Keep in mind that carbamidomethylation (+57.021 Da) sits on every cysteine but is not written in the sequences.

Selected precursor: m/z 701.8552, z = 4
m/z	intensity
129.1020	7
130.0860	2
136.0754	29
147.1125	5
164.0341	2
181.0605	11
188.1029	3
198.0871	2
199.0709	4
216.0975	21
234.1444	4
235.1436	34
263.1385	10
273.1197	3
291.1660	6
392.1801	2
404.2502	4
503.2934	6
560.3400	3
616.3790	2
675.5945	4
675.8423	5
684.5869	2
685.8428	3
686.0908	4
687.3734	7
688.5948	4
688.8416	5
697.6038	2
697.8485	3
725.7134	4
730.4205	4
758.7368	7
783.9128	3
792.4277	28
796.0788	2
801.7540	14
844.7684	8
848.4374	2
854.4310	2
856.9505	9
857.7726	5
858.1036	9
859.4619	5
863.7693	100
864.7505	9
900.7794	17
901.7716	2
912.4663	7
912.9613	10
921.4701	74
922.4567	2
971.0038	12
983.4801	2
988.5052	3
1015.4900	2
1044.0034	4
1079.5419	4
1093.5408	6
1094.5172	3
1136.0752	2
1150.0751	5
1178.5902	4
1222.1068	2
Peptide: SQGEEVDFARAERQHELYVGVLGSK
Probability: 0.90
Could also be: none found
Mods: none | Molecular formula: C121H190N36O41 | Precursor error: +1.0 ppm | Source protein: N(G),N(G)-dimethylarginine dimethylaminohydrolase 1 (Ddah1, Q9CWS0) | Position in protein: 33-57 | Protein's organism: Mus musculus | Residues whose order the peaks leave open: S1-Q2, F8-V19, G20-V21
Annotation: 863.7693 y23^3, 136.0754 Imm-Y, 216.0975 b2, 801.7540 y21^3, 844.7684 y22^3, 129.1020 y1-H2O, 758.7368 y20^3, 687.3734 y18^3, 291.1660 y3, 147.1125 y1, 234.1444 y2, 725.7134 y19^3, 199.0709 b2-NH3, 404.2502 y4, 560.3400 y6, 273.1197 b3, 697.8485 p-NH3^4 M+1, 188.1029 a2, 130.0860 y1-NH3, 697.6038 p-NH3^4, 198.0871 b2-H2O
Probable second peptide in the scan: YVEEPRTQLEENISQLR, 3+, precursor 702.02. Ions: 263.1385 b2, 392.1801 b3, 503.2934 y4, 616.3790 y5, 730.4205 y6, 859.4619 y7, 988.5052 y8

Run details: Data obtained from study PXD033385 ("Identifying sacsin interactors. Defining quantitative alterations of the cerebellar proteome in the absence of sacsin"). The study's record names Homo sapiens and Mus musculus. Sample details: strain: C57BL/6; material: cerebellum; genotype: wild type; extract: whole tissue lysate (8 M urea); method: Orbitrap Exploris 480. The digestion used trypsin. The method of fragmentation was HCD.